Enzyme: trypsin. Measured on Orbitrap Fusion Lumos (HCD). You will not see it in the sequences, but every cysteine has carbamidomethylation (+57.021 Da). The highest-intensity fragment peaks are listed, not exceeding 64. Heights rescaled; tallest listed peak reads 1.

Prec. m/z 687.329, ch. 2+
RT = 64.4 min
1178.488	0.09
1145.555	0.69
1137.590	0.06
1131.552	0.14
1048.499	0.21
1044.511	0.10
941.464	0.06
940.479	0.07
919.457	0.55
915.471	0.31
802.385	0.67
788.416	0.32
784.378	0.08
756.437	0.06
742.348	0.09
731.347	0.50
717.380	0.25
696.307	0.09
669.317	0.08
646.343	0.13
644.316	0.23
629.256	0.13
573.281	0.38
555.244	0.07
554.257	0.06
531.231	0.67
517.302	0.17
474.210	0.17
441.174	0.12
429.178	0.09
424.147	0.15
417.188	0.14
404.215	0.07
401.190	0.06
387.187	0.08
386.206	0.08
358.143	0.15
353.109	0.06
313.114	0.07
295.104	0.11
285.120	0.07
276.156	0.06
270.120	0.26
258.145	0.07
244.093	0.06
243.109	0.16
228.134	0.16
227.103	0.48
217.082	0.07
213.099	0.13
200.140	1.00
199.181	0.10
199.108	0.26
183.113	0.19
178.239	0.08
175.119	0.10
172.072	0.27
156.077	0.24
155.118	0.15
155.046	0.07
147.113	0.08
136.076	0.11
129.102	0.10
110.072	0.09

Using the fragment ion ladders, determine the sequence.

The 2+ precursor ion, m/z 687.329, has neutral mass 1372.643 Da.

With water plus a proton (19.018) as the starting point, the y ladder from the C-terminus reads:
y1 156.077: +137.059 = H
y2 213.099: +57.022 = G
y3 270.120: +57.021 = G
y4 417.188: +147.068 = F
y5 474.210: +57.022 = G
y6 531.231: +57.021 = G
y7 644.316: +113.085 = L/I
y8 731.347: +87.031 = S
y9 802.385: +71.038 = A
y10 915.471: +113.086 = L/I
y11 1044.511: +129.040 = E
y12 1131.552: +87.041 = S
Subtracting the last y ion from MH+: 242.10 = a gap (could be N + Q, in either order)

The b-ion series, read from the N-terminus, with a start of 1.007 (one proton):
b2 172.072: +171.065 = a gap (could be G + N, in either order)
b3 243.109: +71.037 = A

Combined: [gap 171.065]ASELASLGGFGGH. These steps give only the mass of each gap. I and L are not distinguished.

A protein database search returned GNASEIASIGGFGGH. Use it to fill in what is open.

171.065 = GN (calculated 171.064)
Whole peptide: calculated 1372.637 Da, measured 1372.643.

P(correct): 0.99
Assignments:
immonium H	110.072
b2-NH3	155.046
y1	156.077
b2	172.072
y2	213.099
internal IGG	228.134
b3	243.109
internal SIG	258.145
y3	270.120
b4-NH3	313.114
y4	417.188
b5-H2O	441.174
y5	474.210
y6	531.231
b6-H2O	554.257
b6-NH3	555.244
y7	644.316
y8	731.347
y9-H2O	784.378
y9	802.385
y10	915.471
y11	1044.511
y12	1131.552